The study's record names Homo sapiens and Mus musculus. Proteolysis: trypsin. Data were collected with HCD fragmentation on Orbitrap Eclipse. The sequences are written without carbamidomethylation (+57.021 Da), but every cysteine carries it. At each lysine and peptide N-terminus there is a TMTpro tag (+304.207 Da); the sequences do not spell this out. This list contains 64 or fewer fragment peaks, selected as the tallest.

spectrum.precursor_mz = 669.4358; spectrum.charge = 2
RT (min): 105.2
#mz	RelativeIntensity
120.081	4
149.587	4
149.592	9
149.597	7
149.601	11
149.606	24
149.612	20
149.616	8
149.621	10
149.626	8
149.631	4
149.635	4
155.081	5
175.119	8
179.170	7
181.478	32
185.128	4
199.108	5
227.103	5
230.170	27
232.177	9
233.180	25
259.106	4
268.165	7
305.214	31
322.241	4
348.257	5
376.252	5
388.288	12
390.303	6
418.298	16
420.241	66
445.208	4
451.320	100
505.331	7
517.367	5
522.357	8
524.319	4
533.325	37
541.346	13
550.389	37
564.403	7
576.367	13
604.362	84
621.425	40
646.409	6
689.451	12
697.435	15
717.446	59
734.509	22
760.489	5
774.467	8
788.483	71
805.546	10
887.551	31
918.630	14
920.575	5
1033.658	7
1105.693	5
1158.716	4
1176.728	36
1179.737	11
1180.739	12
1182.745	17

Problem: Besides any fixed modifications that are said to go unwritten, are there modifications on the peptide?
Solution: No modifications to list.

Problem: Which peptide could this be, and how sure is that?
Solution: DLALAVK
Assignment confidence: 99%

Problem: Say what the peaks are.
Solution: {"y(1)": 451.320, "y(2)": 550.389, "y(3)": 621.425, "y(4)": 734.509, "y(5)": 805.546, "y(6)": 918.630, "b(1)": 420.241, "b(2)": 533.325, "b(3)": 604.362, "b(4)": 717.446, "b(5)": 788.483, "b(6)": 887.551, "a(2)": 505.331, "a(3)": 576.367, "a(4)": 689.451, "a(5)": 760.489, "internal-LA": 185.128, "cleaved tag": 305.214}

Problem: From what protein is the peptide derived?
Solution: Tetratricopeptide repeat protein 38 (Ttc38, A3KMP2, Mus musculus), residues 84 to 90.

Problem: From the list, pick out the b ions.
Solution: b1, b2, b3, b4, b5 and b6.

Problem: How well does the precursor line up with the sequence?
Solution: The m/z should be 669.4360 in theory, so the error is -0.4 ppm.

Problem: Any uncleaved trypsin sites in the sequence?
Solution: It has none.